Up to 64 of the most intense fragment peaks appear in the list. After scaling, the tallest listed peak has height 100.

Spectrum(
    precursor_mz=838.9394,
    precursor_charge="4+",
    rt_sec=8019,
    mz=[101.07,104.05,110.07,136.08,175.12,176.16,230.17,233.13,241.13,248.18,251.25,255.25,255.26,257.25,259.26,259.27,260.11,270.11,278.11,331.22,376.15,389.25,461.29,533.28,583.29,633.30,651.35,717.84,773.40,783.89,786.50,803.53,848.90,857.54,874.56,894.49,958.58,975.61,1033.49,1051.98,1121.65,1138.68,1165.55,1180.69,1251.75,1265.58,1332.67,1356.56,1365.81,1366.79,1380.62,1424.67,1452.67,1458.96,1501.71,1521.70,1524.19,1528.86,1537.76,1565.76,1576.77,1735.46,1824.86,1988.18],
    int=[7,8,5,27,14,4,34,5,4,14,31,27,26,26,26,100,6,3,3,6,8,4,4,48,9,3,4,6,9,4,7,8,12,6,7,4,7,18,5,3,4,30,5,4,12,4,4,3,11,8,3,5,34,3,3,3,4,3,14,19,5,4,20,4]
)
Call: [TMT6plex]-TSDTRPYDAESIMQYNLYTAGK[TMT6plex]TIR
How sure: confident
Modified residues: a TMT 6/10/11-plex tag on the N-terminus and a TMT 6/10/11-plex tag on K22
Formula: C141[13C]8H236N36[15N]2O47S
Mass error: +3.3 ppm
Explained intensity: 54%
Bonds covered: 15 of 24
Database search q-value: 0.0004
Protein: Metalloendopeptidase (MGAL_10B008861, A0A8B6E1G7)
Position in protein: 39-63
Protein's organism: Mytilus galloprovincialis
Order taken from the database: S2-D3, T4-D8, A9-S11, G21-K22, T23-I24
Interpreted peaks:
101.07 immonium Q
104.05 immonium M
136.08 immonium Y
175.12 y1
230.17 cleaved tag
260.11 int(MQ)
278.11 int(YN)
331.22 b1
376.15 int(PYD)
389.25 y3
533.28 b3
583.29 b8(2+)
717.84 b11-H2O(2+)
773.40 b5-NH3
786.50 y5-NH3
803.53 y5
848.90 b13(2+)
857.54 y6-NH3
874.56 y6
894.49 y13(2+)
958.58 y7-NH3
975.61 y7
1121.65 y8-NH3
1138.68 y8
1165.55 b8
1251.75 y9
1365.81 y10
1452.67 b11
1528.86 y11
1537.76 a12
1565.76 b12
1824.86 b14

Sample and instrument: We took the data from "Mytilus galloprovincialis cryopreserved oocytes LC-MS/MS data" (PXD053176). Sample organism: Mytilus galloprovincialis. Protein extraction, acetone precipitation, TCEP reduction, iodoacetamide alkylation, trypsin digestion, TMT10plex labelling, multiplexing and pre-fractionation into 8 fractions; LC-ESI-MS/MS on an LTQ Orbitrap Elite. Experimental condition: material: oocytes; multiplexed conditions: seawater control, DMSO 1.5 M, ethylene glycol 1.5 M, each cryoprotectant with flash freezing or monitored slow freezing; fraction: 8. Proteins were cut into peptides with trypsin. Tandem mass spectra were obtained on LTQ Orbitrap Elite.